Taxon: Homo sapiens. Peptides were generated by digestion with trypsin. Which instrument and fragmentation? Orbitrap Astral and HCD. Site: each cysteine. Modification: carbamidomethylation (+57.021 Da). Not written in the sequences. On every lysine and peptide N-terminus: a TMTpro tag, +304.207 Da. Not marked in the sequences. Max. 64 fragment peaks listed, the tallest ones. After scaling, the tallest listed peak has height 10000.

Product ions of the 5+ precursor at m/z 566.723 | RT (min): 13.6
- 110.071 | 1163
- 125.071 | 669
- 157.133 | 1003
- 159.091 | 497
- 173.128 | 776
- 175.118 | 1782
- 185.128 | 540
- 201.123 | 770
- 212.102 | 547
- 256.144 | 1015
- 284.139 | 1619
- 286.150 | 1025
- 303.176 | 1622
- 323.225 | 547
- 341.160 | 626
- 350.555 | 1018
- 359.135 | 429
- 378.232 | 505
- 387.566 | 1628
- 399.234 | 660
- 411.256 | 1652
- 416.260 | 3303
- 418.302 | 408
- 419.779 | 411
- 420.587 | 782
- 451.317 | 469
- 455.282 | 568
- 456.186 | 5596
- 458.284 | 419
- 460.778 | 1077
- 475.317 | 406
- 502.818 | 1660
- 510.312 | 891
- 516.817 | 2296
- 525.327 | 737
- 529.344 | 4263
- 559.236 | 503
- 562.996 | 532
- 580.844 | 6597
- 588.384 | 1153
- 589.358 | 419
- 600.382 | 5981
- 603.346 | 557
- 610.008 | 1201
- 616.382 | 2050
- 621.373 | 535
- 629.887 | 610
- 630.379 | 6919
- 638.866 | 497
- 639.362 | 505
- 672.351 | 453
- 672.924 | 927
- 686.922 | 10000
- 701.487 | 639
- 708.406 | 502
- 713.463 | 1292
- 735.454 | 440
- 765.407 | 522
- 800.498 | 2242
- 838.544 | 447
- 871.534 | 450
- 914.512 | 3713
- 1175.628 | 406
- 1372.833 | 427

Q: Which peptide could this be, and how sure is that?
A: IGLIHGHQVIPWGDMASLALLQR (almost certain, 99%)

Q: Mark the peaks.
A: y1 = 175.12; y2 = 303.18; y3 = 416.26; y4 = 529.34; y5 = 600.38; y6 = 713.46; y7 = 800.50; y8 = 871.53; b1 = 418.30; b2 = 475.32; b4 = 701.49; b5 = 838.54; b5 2+ = 419.78; b7 2+ = 516.82; b8 2+ = 580.84; b8 3+ = 387.57; b9 2+ = 630.38; b9 3+ = 420.59; b10 = 1372.83; b10 2+ = 686.92; b10 3+ = 458.28; b11 2+ = 735.45; b14 2+ = 914.51; b14 3+ = 610.01; y2-NH3 = 286.15; y3-NH3 = 399.23; b9-H2O 2+ = 621.37; internal LA-CO = 157.13; internal SL-CO = 173.13; internal LA = 185.13; internal SL = 201.12; internal PW-CO = 256.14; internal PW = 284.14; internal PWG = 341.16; internal WGD = 359.14; internal PWGD = 456.19; immonium H = 110.07; immonium W = 159.09

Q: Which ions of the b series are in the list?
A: b1, b2, b4, b5, b7, b8, b9, b10, b11 and b14.

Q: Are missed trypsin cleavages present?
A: Zero missed sites.

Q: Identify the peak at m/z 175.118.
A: Ion: y1. m/z: 175.118. Corresponds to the last residue (R), charge 1+.

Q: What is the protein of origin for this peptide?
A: Vacuolar protein sorting-associated protein 29 (VPS29, Q9UBQ0), residues 82 to 104.